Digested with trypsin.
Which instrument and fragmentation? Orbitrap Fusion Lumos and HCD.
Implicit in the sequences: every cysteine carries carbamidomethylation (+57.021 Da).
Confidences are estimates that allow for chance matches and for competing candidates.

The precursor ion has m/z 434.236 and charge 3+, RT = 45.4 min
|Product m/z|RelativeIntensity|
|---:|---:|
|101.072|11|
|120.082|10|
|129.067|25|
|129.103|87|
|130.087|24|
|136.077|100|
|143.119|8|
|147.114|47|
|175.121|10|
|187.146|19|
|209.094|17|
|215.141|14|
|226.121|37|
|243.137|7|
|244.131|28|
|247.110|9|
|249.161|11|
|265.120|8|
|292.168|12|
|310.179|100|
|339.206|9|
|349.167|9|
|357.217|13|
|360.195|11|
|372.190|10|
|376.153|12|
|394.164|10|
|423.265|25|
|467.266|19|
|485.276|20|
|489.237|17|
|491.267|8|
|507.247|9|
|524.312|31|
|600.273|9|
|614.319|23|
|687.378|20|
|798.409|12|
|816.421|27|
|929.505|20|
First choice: GADKIEYTIYK 0.99
Modifications: none | Molecular formula: C60H93N13O19 | Observed mass: 1299.686 Da | Stretches of unproven order: G1-A2, D3-K4
Annotation:
mz,ion
147.11,y1
310.18,y2
423.27,y3
524.31,y4
687.38,y5
816.42,y6
929.51,y7
129.07,b2
372.19,b4
485.28,b5
614.32,b6
129.10,y1-H2O
130.09,y1-NH3
292.17,y2-H2O
798.41,y6-H2O
467.27,b5-H2O
101.07,a2
187.15,int(TI-CO)
215.14,int(TI)
243.14,int(IE)
244.13,int(DK)
247.11,int(YT-H2O)
265.12,int(YT)
357.22,int(DKI)
376.15,int(EYT-H2O)
394.16,int(EYT)
507.25,int(IEYT)
136.08,Imm-Y